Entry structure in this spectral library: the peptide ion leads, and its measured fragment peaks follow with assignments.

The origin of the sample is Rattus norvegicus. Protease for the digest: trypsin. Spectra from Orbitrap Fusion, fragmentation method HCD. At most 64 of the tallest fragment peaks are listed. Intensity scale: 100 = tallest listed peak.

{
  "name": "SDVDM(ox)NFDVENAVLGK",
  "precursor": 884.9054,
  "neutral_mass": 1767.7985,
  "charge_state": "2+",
  "mz": [110.07, 129.10, 130.09, 143.12, 147.11, 157.06, 175.07, 182.04, 186.12, 187.11, 203.07, 204.13, 215.10, 263.07, 302.13, 317.22, 362.14, 377.11, 399.15, 416.29, 417.16, 465.12, 487.32, 496.19, 524.18, 529.23, 546.19, 564.20, 601.37, 623.25, 628.29, 633.22, 639.21, 661.21, 676.30, 677.29, 678.24, 730.41, 761.31, 775.36, 780.29, 808.29, 825.31, 829.48, 844.40, 852.91, 876.37, 923.30, 940.34, 944.50, 1006.52, 1039.40, 1091.57, 1151.46, 1188.59, 1205.61, 1237.65, 1288.65, 1289.61, 1352.65, 1353.60, 1354.53, 1403.68, 1467.67],
  "rel_int": [5, 19, 7, 7, 19, 6, 6, 6, 11, 5, 20, 91, 6, 24, 13, 100, 5, 12, 6, 34, 22, 6, 17, 5, 7, 6, 6, 17, 29, 6, 6, 5, 6, 13, 7, 5, 11, 58, 8, 5, 5, 8, 12, 37, 9, 12, 6, 5, 9, 97, 6, 7, 64, 6, 9, 60, 5, 8, 5, 15, 16, 6, 13, 21],
  "assignment": ["", "y1-H2O", "y1-NH3", "", "y1", "", "a2", "", "y2-H2O", "y2-NH3", "b2", "y2", "internal-DV", "internal-DM(ox)", "b3", "y3", "internal-VDM(ox)", "internal-DM(ox)N", "b4-H2O", "y4", "b4", "", "y5", "", "internal-DM(ox)NF", "", "b5-H2O", "b5", "y6", "", "", "", "", "b6-NH3", "", "", "b6", "y7", "b7-CH4SO", "y14-NH3++", "", "b7-NH3", "b7", "y8", "", "prec-CH4SO++", "", "b8-NH3", "b8", "y9", "", "b9", "y10", "", "y11-NH3", "y11", "", "y12-CH4SO", "", "y12", "", "", "y13-CH4SO", "y13"]
}
Chance of being right: 99%

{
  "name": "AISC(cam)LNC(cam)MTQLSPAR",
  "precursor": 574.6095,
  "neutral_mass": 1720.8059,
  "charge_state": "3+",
  "mz": [110.07, 120.08, 136.08, 153.48, 157.13, 165.05, 172.11, 175.12, 182.08, 185.13, 187.14, 215.14, 228.45, 233.13, 247.11, 248.07, 257.14, 268.11, 269.10, 285.13, 292.13, 293.11, 306.15, 326.18, 343.21, 375.22, 377.22, 387.14, 405.21, 416.18, 430.24, 462.23, 475.20, 543.32, 547.33, 565.23, 599.74, 608.75, 635.27, 644.28, 649.27, 654.37, 658.28, 671.38, 692.40, 698.34, 707.82, 716.83, 772.44, 779.18, 819.35, 918.46, 936.47],
  "rel_int": [15, 16, 41, 7, 57, 23, 15, 18, 47, 19, 69, 11, 9, 14, 10, 14, 8, 9, 6, 39, 12, 16, 8, 10, 26, 8, 21, 7, 62, 8, 78, 100, 9, 60, 10, 23, 41, 46, 8, 11, 41, 8, 18, 29, 8, 8, 12, 9, 32, 8, 19, 10, 49],
  "assignment": ["", "", "", "", "a2", "", "y3++", "y1", "", "b2", "", "", "", "", "", "", "", "", "", "", "", "", "", "y3-NH3", "y3", "", "", "", "", "", "y4", "", "internal-SC(cam)LN", "y5", "", "", "", "", "", "", "", "y6-NH3", "", "y6", "", "", "", "y12-H2O++", "y7", "", "b7", "", ""]
}
Chance of being right: 99%